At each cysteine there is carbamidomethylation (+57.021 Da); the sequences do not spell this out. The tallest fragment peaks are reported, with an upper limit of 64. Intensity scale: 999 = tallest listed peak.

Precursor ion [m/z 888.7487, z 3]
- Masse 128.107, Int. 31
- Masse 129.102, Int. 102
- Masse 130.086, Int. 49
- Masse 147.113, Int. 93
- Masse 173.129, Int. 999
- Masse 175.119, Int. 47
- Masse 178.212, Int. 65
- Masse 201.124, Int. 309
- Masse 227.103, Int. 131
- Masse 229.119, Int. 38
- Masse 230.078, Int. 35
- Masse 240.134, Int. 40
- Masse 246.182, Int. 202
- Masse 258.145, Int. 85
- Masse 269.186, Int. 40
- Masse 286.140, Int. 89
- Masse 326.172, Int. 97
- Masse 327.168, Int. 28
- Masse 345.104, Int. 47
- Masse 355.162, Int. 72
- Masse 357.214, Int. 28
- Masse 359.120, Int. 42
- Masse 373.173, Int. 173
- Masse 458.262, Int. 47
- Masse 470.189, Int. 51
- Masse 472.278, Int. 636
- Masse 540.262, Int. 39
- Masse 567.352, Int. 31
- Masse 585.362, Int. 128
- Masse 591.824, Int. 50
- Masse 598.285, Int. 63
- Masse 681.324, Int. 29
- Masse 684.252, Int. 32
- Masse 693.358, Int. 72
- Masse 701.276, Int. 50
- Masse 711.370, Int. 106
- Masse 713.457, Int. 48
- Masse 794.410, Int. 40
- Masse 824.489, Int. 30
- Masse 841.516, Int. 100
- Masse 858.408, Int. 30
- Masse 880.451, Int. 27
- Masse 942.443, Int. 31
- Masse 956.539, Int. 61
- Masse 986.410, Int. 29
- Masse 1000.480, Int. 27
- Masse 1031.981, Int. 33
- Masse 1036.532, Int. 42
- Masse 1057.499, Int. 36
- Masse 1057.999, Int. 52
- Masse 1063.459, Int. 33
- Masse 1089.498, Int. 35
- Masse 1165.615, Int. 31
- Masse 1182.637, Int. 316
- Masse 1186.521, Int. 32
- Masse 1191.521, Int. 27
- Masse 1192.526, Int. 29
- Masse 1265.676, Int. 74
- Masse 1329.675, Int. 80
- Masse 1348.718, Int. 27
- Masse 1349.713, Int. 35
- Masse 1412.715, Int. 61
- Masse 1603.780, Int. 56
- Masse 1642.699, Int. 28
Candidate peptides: none found
Observed mass: 2663.224 Da

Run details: Sample origin: Borreliella burgdorferi. Sample conditions: run type: fraction series; strain: B31-5A4; extract: total proteome, high pH reversed-phase fractionation; fraction: fraction 9.